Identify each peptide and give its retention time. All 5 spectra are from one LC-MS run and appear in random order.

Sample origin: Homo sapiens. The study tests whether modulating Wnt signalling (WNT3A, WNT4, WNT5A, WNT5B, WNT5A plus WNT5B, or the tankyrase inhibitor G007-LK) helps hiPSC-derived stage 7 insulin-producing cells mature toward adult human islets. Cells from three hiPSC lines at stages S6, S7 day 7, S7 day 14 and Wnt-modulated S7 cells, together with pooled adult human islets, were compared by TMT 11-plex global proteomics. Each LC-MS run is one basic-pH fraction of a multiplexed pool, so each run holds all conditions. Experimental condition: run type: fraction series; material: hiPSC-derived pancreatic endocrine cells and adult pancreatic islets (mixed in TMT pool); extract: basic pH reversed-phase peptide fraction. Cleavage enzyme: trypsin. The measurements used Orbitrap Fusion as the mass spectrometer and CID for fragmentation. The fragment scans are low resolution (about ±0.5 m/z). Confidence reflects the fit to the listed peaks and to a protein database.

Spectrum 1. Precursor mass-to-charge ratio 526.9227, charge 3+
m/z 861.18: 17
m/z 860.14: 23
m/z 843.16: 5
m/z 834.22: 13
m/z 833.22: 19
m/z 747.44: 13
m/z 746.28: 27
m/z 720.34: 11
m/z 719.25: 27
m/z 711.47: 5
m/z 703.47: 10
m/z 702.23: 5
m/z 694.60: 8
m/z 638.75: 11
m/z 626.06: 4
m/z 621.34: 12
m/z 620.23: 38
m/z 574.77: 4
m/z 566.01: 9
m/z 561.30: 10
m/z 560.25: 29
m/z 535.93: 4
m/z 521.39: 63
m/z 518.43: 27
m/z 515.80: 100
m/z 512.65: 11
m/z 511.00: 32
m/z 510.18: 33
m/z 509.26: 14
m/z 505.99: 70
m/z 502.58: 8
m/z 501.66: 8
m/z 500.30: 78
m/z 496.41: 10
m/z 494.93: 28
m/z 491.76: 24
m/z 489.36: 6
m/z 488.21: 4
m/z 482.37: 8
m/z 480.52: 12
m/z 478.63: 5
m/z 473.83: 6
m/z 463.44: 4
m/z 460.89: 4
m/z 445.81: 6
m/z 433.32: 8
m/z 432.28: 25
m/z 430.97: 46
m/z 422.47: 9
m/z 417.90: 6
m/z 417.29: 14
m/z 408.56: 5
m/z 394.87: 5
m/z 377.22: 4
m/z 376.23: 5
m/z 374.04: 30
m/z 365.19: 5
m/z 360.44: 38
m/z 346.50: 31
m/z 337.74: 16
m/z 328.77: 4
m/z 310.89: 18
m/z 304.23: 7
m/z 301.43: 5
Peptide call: [+229.1629]-M[+15.9949]DQVNWQQER
Reliability: very strong
Alternatives: n/a
Peak identities: y2 304.23, y5++ 374.04, b5++ 417.29, y6++ 430.97, y3 432.28, y3 isotope 433.32, y7++ 480.52, b6++ 510.18, y4 560.25, y4 isotope 561.30, b3 620.23, b3 isotope 621.34, b4-NH3 702.23, b4 719.25, b4 isotope 720.34, y5 746.28, y5 isotope 747.44, b5 833.22, b5 isotope 834.22, y6 860.14
RT (min): 34.7

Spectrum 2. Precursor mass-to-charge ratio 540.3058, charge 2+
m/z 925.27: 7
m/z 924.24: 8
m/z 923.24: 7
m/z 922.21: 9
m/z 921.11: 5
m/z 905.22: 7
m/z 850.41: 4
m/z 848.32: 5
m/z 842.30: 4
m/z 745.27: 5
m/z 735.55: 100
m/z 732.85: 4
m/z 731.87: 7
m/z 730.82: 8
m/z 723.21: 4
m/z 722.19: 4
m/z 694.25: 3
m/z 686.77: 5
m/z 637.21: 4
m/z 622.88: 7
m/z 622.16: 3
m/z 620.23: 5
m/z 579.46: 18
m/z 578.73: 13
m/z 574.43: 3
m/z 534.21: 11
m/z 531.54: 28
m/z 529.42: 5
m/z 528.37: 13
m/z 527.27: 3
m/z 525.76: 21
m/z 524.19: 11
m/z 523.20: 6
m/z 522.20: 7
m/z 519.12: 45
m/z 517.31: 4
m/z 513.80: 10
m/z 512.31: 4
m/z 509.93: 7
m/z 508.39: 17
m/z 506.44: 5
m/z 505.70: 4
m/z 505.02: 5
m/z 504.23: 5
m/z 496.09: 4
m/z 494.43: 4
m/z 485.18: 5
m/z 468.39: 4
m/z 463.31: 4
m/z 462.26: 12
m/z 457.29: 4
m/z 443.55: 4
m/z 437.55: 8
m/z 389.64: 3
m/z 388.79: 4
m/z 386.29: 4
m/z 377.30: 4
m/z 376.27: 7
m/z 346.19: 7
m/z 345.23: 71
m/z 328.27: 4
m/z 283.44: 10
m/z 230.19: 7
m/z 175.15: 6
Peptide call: [+229.1629]-GVAYDLGR
Reliability: strong
Alternatives: n/a
Peak identities: y1 175.15, y3 345.23, b2 386.29, b3 457.29, parent-H2O++ 531.54, b4 620.23, y6 694.25, b5 735.55, b6 848.32
RT (min): 44.2

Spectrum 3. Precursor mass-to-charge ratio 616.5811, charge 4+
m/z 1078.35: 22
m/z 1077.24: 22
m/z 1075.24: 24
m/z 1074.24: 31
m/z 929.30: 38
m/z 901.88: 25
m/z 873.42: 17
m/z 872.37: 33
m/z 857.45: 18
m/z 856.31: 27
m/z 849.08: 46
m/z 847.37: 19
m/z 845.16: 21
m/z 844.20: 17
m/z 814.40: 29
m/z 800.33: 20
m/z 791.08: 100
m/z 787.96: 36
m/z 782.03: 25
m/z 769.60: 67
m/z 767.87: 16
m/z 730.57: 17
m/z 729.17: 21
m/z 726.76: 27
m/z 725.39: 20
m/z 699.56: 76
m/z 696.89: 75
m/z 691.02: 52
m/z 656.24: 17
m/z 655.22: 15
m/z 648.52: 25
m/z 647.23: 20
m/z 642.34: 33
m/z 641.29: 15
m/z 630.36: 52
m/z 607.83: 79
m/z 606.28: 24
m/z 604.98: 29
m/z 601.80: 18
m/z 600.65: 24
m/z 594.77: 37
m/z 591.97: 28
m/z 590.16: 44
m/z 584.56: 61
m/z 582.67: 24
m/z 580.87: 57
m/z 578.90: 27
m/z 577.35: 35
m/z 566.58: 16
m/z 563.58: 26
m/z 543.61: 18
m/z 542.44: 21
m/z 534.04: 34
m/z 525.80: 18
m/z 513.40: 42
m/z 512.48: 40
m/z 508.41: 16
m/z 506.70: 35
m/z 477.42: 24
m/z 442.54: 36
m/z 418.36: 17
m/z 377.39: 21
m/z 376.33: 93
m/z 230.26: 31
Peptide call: [+229.1629]-VWDVAEHSQVAELQEHK[+229.1629]
Reliability: very strong
Alternatives: n/a
Peak identities: y1 376.33, y1 isotope 377.39, y11+++ 512.48, y2 513.40, b7++ 534.04, y7++ 542.44, b8++ 577.35, y8++ 591.97, b3 630.36, b9++ 641.29, y3 642.34, b10++ 691.02, b16+++ 696.89, y10++ 699.56, y11++ 767.87, b12-H2O++ 782.03, b12++ 791.08, b5 800.33, b13++ 847.37
RT (min): 97.7

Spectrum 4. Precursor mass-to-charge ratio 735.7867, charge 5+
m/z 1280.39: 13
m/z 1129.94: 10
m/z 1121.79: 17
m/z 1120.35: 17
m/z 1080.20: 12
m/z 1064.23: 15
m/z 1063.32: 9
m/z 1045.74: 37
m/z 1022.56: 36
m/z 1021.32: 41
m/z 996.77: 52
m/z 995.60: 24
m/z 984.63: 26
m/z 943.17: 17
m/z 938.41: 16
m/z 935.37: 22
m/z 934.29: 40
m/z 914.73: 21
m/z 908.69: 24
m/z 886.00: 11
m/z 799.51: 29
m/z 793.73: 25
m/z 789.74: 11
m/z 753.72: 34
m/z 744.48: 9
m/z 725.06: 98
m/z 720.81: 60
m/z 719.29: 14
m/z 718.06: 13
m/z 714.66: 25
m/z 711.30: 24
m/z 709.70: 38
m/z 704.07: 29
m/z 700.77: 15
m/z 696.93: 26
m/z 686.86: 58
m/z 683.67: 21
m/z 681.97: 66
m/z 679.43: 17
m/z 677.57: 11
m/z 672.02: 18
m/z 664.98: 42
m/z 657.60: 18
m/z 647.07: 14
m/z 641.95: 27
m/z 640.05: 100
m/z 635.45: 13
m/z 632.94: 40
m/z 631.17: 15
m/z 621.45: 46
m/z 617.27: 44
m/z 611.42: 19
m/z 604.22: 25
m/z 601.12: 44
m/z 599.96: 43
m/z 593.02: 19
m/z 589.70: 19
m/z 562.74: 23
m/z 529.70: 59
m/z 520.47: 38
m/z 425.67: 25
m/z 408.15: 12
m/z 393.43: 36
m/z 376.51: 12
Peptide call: [+229.1629]-FK[+229.1629]DSIQTLGHVDSSGQVHC[+57.0215]VSPLLYESGR
Reliability: very strong
Alternatives: n/a
Peak identities: b6++ 589.70, y5 611.42, b7++ 640.05, b9++ 725.06, b17+++ 753.72, b21+++ 914.73, y8 934.29, y8 isotope 935.37, y17++ 938.41, y9 1021.32, y19++ 1045.74, b16++ 1080.20, b17++ 1129.94
RT (min): 135.5

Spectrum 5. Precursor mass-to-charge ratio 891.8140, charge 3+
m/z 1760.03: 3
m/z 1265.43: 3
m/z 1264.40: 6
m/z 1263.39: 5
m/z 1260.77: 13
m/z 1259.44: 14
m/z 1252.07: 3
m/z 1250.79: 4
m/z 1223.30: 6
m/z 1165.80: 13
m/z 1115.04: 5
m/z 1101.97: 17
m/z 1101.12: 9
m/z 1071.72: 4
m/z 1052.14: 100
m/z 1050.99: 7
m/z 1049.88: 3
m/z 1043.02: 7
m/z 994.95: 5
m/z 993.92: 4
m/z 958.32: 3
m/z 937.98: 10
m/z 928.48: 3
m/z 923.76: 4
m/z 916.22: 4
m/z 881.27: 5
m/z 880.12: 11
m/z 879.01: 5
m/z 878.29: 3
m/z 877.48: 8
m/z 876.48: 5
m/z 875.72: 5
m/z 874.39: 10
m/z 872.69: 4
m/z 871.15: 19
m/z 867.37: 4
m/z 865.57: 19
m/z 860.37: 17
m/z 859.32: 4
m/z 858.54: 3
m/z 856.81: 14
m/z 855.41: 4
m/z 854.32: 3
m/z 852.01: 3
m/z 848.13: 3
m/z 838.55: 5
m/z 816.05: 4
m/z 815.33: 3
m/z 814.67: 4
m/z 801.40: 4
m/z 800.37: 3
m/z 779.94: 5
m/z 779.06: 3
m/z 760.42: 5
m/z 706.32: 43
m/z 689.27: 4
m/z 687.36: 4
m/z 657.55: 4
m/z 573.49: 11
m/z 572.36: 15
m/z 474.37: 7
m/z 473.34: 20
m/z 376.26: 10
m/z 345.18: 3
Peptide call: [+229.1629]-DTSGVARPPGQDFASGTLDVPK[+229.1629]
Reliability: very strong
Alternatives: n/a
Peak identities: b1 345.18, y1 376.26, y2 473.34, y2 isotope 474.37, y3 572.36, y4 687.36, b5 689.27, b12++ 706.32, b6 760.42, y5 800.37, b15++ 858.54, b17-H2O++ 928.48, b18++ 993.92, b20++ 1101.12
RT (min): 107.0